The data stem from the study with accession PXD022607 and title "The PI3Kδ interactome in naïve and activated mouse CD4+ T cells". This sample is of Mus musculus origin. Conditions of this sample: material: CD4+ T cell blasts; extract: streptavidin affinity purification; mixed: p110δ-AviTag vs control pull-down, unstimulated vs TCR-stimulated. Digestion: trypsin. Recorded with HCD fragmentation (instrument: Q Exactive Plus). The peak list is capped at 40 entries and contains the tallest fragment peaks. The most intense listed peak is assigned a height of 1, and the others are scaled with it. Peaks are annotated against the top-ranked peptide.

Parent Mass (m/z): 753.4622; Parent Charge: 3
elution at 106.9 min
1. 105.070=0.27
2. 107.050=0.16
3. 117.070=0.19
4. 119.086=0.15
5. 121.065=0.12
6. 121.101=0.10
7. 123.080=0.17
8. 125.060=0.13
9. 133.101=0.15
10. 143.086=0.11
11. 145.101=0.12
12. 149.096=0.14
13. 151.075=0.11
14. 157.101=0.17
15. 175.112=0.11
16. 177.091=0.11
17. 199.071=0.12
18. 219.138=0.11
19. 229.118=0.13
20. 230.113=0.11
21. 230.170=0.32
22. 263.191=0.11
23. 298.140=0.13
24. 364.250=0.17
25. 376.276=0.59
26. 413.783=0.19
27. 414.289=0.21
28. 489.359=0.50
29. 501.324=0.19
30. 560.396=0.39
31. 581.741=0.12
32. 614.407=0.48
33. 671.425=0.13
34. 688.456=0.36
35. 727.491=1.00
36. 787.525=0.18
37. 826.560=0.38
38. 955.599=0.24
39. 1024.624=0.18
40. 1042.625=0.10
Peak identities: 229.118 int(VE), 230.113 int(TQ), 230.170 cleaved tag, 376.276 y1, 414.289 b2, 489.359 y2, 501.324 b3, 560.396 y3, 614.407 b4, 671.425 y4-17, 688.456 y4, 727.491 b5, 787.525 y5, 826.560 b6, 955.599 b7, 1024.624 b8-18, 1042.625 b8
Suggested sequence: (tmt)-ALSLLVESLSTQVQALK(tmt) (99%)
Formula: C96[13C]8H182N22[15N]2O30 | Monoisotopic mass: 2257.3663 Da | Mass error: -0.7 ppm | Explained intensity: 63% | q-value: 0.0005 | Measured neutral mass: 2257.365 Da